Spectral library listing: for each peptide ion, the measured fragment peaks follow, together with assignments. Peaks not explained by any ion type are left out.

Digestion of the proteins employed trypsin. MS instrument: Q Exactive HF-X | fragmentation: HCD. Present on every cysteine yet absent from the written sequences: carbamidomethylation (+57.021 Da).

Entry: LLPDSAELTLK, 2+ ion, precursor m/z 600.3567
[102.057 39] <immonium E>
[129.104 189] <y1-H2O>
[130.088 92] <y1-NH3>
[147.115 201] <y1>
[185.095 107] <internal-PD-CO>
[187.147 42] <internal-LT-CO>
[199.183 567] <a2>
[213.090 198] <internal-PD>
[215.142 39] <internal-LT>
[227.178 179] <b2>
[260.200 39] <y2>
[300.122 47] <internal-PDS>
[361.248 51] <y3>
[474.334 56] <y4>
[487.270 1000] <y9^2>
[500.202 40] <internal-PDSAE>
[603.379 73] <y5>
[613.291 45] <internal-PDSAEL>
[674.417 75] <y6>
[761.450 281] <y7>
[876.479 238] <y8>
[973.532 484] <y9>
Posterior probability: 99%

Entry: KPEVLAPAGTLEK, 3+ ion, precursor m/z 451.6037
[102.057 135] <immonium E>
[129.104 589] <y1-H2O>
[130.088 188] <y1-NH3>
[147.115 324] <y1>
[169.099 185] <b3-H2O^2>
[226.158 122] <b2>
[258.148 91] <y2-H2O>
[276.158 95] <y2>
[326.176 178] <internal-PEV>
[327.172 102] <internal-PAGT>
[338.178 86] <b3-NH3>
[355.204 70] <b3>
[358.208 1000] <y7^2>
[389.241 90] <y3>
[439.262 86] <internal-PEVL>
[454.273 392] <b4>
[547.316 403] <y5>
[567.358 566] <b5>
[610.404 101] <a6>
[618.354 529] <y6>
[638.396 754] <b6>
[715.408 565] <y7>
Posterior probability: 99%

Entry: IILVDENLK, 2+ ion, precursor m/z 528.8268
[129.104 77] <y1-H2O>
[130.088 23] <y1-NH3>
[147.115 45] <y1>
[185.167 86] <internal-LV-CO>
[199.183 1000] <a2>
[213.163 38] <internal-LV>
[227.178 439] <b2>
[245.082 19] <internal-DE>
[260.201 26] <y2>
[340.264 57] <b3>
[357.219 25] <y3-NH3>
[359.123 39] <internal-DEN>
[374.245 57] <y3>
[472.207 23] <internal-DENL>
[503.289 68] <y4>
[618.317 190] <y5>
[717.387 289] <y6>
[813.446 23] <y7-NH3>
[830.472 700] <y7>
[943.558 101] <y8>
Posterior probability: 99%

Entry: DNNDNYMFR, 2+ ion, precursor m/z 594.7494
[120.083 612] <immonium F>
[136.078 1000] <immonium Y>
[175.121 303] <y1>
[230.081 138] <b2>
[300.140 91] <y4-NH3^2>
[322.193 179] <y2>
[453.234 193] <y3>
[616.298 131] <y4>
[730.346 175] <y5>
[845.368 104] <y6>
Posterior probability: 99%